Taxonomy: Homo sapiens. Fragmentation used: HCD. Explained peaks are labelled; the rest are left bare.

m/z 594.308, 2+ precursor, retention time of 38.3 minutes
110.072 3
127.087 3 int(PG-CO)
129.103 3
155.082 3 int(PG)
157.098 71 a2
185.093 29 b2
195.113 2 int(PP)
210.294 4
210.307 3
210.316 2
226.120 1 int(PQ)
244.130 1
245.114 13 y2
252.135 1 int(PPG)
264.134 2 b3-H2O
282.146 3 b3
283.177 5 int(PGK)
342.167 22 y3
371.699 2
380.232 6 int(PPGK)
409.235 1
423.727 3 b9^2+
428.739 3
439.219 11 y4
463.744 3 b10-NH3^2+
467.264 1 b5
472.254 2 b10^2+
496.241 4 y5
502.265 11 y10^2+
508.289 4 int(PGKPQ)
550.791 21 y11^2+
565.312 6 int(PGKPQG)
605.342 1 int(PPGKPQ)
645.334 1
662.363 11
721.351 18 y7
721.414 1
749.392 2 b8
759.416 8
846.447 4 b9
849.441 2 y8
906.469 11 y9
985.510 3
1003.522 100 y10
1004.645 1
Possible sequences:
1) SPPGKPQGPPPQ(deam): firm
Formula: C53H82N14O17
Calculated monoisotopic mass: 1186.5982 Da
Backbone bonds with an ion: 9 of 11